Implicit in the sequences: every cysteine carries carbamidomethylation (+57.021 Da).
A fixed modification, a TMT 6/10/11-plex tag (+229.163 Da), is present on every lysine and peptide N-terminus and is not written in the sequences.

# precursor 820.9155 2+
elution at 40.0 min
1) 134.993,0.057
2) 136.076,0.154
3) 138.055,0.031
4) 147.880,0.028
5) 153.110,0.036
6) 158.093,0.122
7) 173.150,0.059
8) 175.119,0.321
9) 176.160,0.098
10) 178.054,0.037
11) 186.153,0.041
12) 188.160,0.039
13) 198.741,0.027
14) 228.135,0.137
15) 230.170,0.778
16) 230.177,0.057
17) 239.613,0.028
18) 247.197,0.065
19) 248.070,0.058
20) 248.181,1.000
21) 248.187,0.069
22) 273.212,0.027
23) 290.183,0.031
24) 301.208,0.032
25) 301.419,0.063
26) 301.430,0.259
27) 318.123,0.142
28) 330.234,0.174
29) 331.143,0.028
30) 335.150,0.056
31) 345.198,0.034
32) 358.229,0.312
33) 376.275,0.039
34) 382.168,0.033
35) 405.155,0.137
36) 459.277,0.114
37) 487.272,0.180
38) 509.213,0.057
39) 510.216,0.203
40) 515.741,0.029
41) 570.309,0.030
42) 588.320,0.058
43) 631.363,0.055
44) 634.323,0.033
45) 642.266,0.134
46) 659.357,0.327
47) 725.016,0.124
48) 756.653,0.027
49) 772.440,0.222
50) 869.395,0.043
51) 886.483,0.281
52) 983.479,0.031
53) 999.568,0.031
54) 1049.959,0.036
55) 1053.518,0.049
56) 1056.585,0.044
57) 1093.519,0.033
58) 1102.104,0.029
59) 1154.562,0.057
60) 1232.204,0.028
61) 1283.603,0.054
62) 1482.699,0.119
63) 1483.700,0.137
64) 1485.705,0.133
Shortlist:
* QETAINIGYSCR - almost certain
PTMs: only the fixed ones; Elemental formula: C66[13C]4H114N19[15N]O23S; Theoretical neutral mass: 1639.8191 Da; Precursor error: -1.6 ppm; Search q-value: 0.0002; Taxon: Mus musculus; Residues the ladder does not order: Y9-S10
Explained peaks:
1) 134.993,0.057 "?"
2) 136.076,0.154 "Y immonium"
3) 138.055,0.031 "?"
4) 147.880,0.028 "?"
5) 153.110,0.036 "?"
6) 158.093,0.122 "y1-NH3"
7) 173.150,0.059 "?"
8) 175.119,0.321 "y1"
9) 176.160,0.098 "?"
10) 178.054,0.037 "?"
11) 186.153,0.041 "?"
12) 188.160,0.039 "?"
13) 198.741,0.027 "?"
14) 228.135,0.137 "internal IN"
15) 230.170,0.778 "intact tag"
16) 230.177,0.057 "?"
17) 239.613,0.028 "?"
18) 247.197,0.065 "?"
19) 248.070,0.058 "internal SC"
20) 248.181,1.000 "?"
21) 248.187,0.069 "?"
22) 273.212,0.027 "?"
23) 290.183,0.031 "?"
24) 301.208,0.032 "?"
25) 301.419,0.063 "?"
26) 301.430,0.259 "?"
27) 318.123,0.142 "y2-NH3"
28) 330.234,0.174 "a1"
29) 331.143,0.028 "?"
30) 335.150,0.056 "y2"
31) 345.198,0.034 "?"
32) 358.229,0.312 "b1"
33) 376.275,0.039 "?"
34) 382.168,0.033 "?"
35) 405.155,0.137 "y3-NH3"
36) 459.277,0.114 "a2"
37) 487.272,0.180 "b2"
38) 509.213,0.057 "?"
39) 510.216,0.203 "?"
40) 515.741,0.029 "?"
41) 570.309,0.030 "b3-H2O"
42) 588.320,0.058 "b3"
43) 631.363,0.055 "a4"
44) 634.323,0.033 "?"
45) 642.266,0.134 "y5"
46) 659.357,0.327 "b4"
47) 725.016,0.124 "?"
48) 756.653,0.027 "?"
49) 772.440,0.222 "b5"
50) 869.395,0.043 "y7"
51) 886.483,0.281 "b6"
52) 983.479,0.031 "?"
53) 999.568,0.031 "b7"
54) 1049.959,0.036 "?"
55) 1053.518,0.049 "y9"
56) 1056.585,0.044 "b8"
57) 1093.519,0.033 "?"
58) 1102.104,0.029 "?"
59) 1154.562,0.057 "y10"
60) 1232.204,0.028 "?"
61) 1283.603,0.054 "y11"
62) 1482.699,0.119 "?"
63) 1483.700,0.137 "?"
64) 1485.705,0.133 "?"

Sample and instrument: The sample was taken from Mus musculus. Experimental condition: run type: fraction series; material: hippocampus; time: 12 months of age; extract: RIPA-insoluble fraction (8 M urea, 2% SDS); tmt mix: wild type and N40K transgenic; fraction: 35. Protein digestion was performed with trypsin. Spectra were acquired by HCD fragmentation; the instrument was Q Exactive HF.